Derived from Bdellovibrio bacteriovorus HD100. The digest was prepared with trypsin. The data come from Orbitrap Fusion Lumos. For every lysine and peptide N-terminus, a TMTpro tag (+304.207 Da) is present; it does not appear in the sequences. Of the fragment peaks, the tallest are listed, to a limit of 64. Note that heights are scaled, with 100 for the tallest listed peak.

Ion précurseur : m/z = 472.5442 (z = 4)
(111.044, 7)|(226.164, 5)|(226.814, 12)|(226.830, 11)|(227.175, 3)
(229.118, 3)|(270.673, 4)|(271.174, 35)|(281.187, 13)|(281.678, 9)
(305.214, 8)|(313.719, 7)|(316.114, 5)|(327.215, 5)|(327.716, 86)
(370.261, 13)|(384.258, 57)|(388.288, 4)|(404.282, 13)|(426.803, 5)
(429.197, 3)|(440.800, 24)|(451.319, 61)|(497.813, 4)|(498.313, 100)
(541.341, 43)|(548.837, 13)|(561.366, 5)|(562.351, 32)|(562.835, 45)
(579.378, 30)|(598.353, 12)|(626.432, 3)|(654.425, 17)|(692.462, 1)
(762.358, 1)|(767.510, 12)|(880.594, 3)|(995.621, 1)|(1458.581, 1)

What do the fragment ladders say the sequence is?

The neutral mass is 1886.148 Da for the 4+ precursor at m/z 472.5442.

y ions, from the C-terminus, starting at water plus a proton (19.018):
y1 451.319: +432.301 = K(+304.21)
y2 579.378: +128.059 = Q
y3 692.462: +113.084 = L/I
Whole peptide (MH+) minus the last y ion: 1194.69 = a gap that this step does not resolve

Starting from a proton (1.007), the b series reads from the N-terminus:
b1 404.282: +403.275 = V with the terminal +304.21
b2 541.341: +137.059 = H
b3 654.425: +113.084 = L/I
b4 767.510: +113.085 = L/I
b5 880.594: +113.084 = L/I
b6 995.621: +115.027 = D

b 995.621 plus y 692.462 differs from the neutral mass plus two protons by 200.08 = a gap that could be A + E, or C + P

From these steps alone: VHLLLD[200.08 Da]LQK. I and L are not distinguished.

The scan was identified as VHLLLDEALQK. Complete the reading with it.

200.08 Da is EA, whose residues add up to 200.080.
Its calculated mass is 1886.149 Da, and the precursor gives 1886.148.

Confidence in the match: very high, 99%
Assigned peaks:
  451.32 y1
  226.16 y1^2+
  579.38 y2
  692.46 y3
  404.28 b1
  541.34 b2
  271.17 b2^2+
  654.43 b3
  327.72 b3^2+
  767.51 b4
  384.26 b4^2+
  880.59 b5
  440.80 b5^2+
  995.62 b6
  498.31 b6^2+
  562.84 b7^2+
  598.35 b8^2+
  561.37 y2-H2O
  562.35 y2-NH3
  281.68 y2-NH3^2+
  626.43 a3
  227.18 int(LL)
  229.12 int(LD)
  316.11 int(DEA)
  429.20 int(LDEA)
  305.21 cleaved tag